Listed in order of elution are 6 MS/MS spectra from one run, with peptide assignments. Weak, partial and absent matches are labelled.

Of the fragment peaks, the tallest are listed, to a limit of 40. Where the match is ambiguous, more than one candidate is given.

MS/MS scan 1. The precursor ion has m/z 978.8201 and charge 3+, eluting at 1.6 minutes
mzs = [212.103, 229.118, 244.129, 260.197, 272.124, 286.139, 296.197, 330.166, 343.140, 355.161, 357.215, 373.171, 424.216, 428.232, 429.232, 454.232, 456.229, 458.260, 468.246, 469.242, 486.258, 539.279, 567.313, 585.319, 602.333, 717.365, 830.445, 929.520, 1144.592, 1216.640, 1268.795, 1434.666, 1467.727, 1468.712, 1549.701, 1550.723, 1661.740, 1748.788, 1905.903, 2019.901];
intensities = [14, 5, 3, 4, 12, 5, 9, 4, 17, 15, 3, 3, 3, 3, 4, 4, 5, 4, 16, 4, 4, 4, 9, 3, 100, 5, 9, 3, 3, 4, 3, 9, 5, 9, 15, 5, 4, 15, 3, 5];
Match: VTIDGVAQN[+0.9840]GNIFHHDANTVIDPNMIK
Match confidence: 60%
Also possible: VTIDGVAQNGNIFHHDAN[+0.9840]TVIDPNMIK (15%); VTIDGVAQNGN[+0.9840]IFHHDANTVIDPNMIK (10%)
Marked peaks for the leading candidate:
  260.197 y2
  602.333 y5
  717.365 y6
  830.445 y7
  929.520 y8
  1144.592 y10
  429.232 b4
  486.258 b5
  585.319 b6
  1467.727 b14
  296.197 b3-H2O
  468.246 b5-H2O
  567.313 b6-H2O
  458.260 a5
  212.103 int PN
  229.118 int ID
  272.124 int DGV
  286.139 int IDG
  330.166 int TID
  456.229 int PNMI

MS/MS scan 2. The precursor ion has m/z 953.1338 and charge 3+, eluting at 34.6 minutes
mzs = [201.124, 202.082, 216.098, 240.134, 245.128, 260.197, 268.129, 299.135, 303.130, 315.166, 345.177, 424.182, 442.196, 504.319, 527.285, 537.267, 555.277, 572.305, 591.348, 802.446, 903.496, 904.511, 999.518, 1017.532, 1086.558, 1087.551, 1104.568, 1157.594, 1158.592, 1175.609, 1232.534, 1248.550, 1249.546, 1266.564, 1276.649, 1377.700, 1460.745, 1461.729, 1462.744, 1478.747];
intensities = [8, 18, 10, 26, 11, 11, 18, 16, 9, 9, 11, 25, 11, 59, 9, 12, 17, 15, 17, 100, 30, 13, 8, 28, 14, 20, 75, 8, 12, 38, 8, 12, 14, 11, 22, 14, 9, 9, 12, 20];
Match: GSLSNLNN[+0.9840]TYNSITTTASNTPNSPFLK
Match confidence: 45%
Also possible: GSLSNLN[+0.9840]NTYNSITTTASNTPNSPFLK (25%); GSLSNLNNTYN[+0.9840]SITTTASNTPNSPFLK (25%); GSLSN[+0.9840]LNNTYNSITTTASNTPNSPFLK (5%)
The site of the modification is ambiguous.
Marked peaks for the leading candidate:
  260.197 y2
  504.319 y4
  591.348 y5
  802.446 y7
  903.496 y8
  1017.532 y9
  1104.568 y10
  1175.609 y11
  1276.649 y12
  1377.700 y13
  1478.747 y14
  345.177 b4
  572.305 b6
  1266.564 b12
  999.518 y9-H2O
  1086.558 y10-H2O
  1087.551 y10-NH3
  1157.594 y11-H2O
  1158.592 y11-NH3
  1460.745 y14-H2O
  1461.729 y14-NH3
  240.134 b3-H2O
  442.196 b5-NH3
  555.277 b6-NH3
  1248.550 b12-H2O
  1249.546 b12-NH3
  201.124 int SL
  202.082 int SN
  216.098 int NT
  245.128 int PF
  299.135 int PNS
  303.130 int SNT
  315.166 int LSN
  1462.744 y14-NH3 M+1

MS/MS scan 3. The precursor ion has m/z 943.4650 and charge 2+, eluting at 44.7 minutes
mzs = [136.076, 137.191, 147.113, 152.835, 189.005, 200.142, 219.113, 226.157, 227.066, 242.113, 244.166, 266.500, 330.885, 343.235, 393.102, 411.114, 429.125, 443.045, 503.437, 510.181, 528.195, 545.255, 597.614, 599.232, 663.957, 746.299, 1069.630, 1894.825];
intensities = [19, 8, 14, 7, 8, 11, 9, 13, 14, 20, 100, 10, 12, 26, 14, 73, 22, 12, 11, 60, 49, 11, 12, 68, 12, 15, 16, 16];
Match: EN[-17.0265]DSVAFVVENNEIVPK
Match confidence: 70%
Marked peaks:
  147.113 y1
  244.166 y2
  343.235 y3
  227.066 b2
  429.125 b4
  528.195 b5
  599.232 b6
  746.299 b7
  226.157 y2-H2O
  411.114 b4-H2O
  510.181 b5-H2O
  219.113 int AF

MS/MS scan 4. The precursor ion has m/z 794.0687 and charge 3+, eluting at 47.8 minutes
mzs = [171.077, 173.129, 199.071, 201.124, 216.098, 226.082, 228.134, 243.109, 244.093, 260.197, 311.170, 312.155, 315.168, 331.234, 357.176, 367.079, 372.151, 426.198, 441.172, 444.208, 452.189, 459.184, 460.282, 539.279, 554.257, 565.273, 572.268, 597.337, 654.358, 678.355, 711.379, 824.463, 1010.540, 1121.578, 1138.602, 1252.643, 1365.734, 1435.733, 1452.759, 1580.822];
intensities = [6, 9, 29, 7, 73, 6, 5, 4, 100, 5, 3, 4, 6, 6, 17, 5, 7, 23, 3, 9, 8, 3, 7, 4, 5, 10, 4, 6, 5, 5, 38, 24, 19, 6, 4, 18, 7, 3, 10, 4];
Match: [+57.0215]-GELSINEQSLNQWLGGHEAIK
Match confidence: 70%
Marked peaks:
  260.197 y2
  331.234 y3
  597.337 y5
  654.358 y6
  711.379 y7
  824.463 y8
  1010.540 y9
  1138.602 y10
  1252.643 y11
  1365.734 y12
  1452.759 y13
  1580.822 y14
  244.093 b2
  357.176 b3
  444.208 b4
  1121.578 y10-NH3
  1435.733 y13-NH3
  226.082 b2-H2O
  426.198 b4-H2O
  539.279 b5-H2O
  216.098 a2
  173.129 int LS-CO
  201.124 int LS
  228.134 int IN
  243.109 int NQ
  315.168 int SIN
  372.151 int NEQ
  459.184 int NEQS

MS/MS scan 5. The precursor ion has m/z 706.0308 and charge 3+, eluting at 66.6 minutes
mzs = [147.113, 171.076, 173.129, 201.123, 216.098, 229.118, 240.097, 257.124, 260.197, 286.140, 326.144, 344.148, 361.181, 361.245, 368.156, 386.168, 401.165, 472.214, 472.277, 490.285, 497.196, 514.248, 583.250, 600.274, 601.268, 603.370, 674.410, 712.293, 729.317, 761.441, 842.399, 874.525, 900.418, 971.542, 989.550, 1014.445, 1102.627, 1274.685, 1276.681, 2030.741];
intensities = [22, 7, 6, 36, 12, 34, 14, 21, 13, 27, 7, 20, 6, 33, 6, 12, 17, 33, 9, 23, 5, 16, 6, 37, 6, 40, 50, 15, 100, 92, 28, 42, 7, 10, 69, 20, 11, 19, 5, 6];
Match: [+57.0215]-ASQQQELGDLDLSALETLK
Match confidence: 70%
Marked peaks:
  147.113 y1
  260.197 y2
  361.245 y3
  490.285 y4
  603.370 y5
  674.410 y6
  761.441 y7
  874.525 y8
  989.550 y9
  1102.627 y10
  1274.685 y12
  216.098 b2
  472.214 b4
  600.274 b5
  729.317 b6
  842.399 b7
  1014.445 b9
  472.277 y4-H2O
  971.542 y9-H2O
  326.144 b3-H2O
  583.250 b5-NH3
  712.293 b6-NH3
  173.129 int LS-CO
  201.123 int LS
  229.118 int DL
  257.124 int QQ
  286.140 int LGD
  344.148 int DLD
  368.156 int QQE-H2O
  386.168 int QQE
  401.165 int GDLD

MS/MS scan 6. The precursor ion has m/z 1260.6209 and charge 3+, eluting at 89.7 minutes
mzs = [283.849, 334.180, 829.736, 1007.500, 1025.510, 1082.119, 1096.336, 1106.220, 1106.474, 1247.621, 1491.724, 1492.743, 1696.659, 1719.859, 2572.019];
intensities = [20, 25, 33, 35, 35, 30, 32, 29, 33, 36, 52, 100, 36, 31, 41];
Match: HFNEQAGKLPSVSFSVISMDLPFSQGQIC[+57.0215]GAEGIK with an M+1 precursor
Match confidence: 60%
Marked peaks:
  1247.621 y12
  1491.724 y14
  1719.859 y16
  1025.510 b9
  1007.500 b9-H2O

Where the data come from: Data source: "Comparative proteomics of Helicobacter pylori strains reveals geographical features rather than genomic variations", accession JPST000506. The study profiles the whole proteomes of 7 Helicobacter pylori strains by LC-MS/MS. It searches the data against a non-redundant tryptic peptide database built from 52 sequenced H. pylori genomes, so that strains without a sequenced genome can also be analysed. Strains are clustered by proteome profile and compared with genome-based clustering, and phosphorylation sites are identified. Sample details: organism: Helicobacter pylori. Proteins were digested with trypsin.